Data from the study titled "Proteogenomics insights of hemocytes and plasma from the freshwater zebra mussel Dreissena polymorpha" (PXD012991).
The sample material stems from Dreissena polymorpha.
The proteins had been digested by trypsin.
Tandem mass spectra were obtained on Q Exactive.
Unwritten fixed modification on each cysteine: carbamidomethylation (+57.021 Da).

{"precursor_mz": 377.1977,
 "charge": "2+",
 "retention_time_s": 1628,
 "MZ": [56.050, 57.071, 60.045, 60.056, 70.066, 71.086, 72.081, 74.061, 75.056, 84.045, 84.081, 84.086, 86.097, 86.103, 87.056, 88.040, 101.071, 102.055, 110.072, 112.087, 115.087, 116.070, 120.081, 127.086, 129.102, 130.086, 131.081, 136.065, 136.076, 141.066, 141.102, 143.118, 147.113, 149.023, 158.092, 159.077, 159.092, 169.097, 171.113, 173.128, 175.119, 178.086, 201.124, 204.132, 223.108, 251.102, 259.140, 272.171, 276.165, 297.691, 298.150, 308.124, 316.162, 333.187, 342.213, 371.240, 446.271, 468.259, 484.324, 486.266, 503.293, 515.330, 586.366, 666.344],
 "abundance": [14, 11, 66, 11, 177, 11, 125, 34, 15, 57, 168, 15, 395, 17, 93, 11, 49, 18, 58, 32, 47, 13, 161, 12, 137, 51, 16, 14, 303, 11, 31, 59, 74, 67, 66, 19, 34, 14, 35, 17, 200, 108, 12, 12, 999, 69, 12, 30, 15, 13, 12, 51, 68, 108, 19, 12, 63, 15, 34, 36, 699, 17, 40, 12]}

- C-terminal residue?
  Arginine, written R.

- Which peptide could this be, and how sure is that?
  SYGLGTR
Match confidence: 0.99
Lower-ranked matches: none

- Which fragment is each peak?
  {"223.11": "a2", "503.29": "y5", "86.10": "L/I immonium", "136.08": "Y immonium", "175.12": "y1", "333.19": "y3", "251.10": "b2", "316.16": "y3-NH3", "158.09": "y1-NH3", "60.05": "a1", "446.27": "y4", "143.12": "internal-GL-CO", "308.12": "b3", "486.27": "y5-NH3", "171.11": "internal-GL", "74.06": "T immonium", "112.09": "R-NH3 immonium", "159.08": "internal-GT", "131.08": "internal-GT-CO", "276.17": "y2", "259.14": "y2-NH3", "141.07": "internal-GT-H2O"}

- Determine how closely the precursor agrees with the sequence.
  Against the calculated m/z of 377.1981, the error is -1.1 ppm.

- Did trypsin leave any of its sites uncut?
  It has none.

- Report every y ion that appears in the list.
  y1, y2, y3, y4 and y5.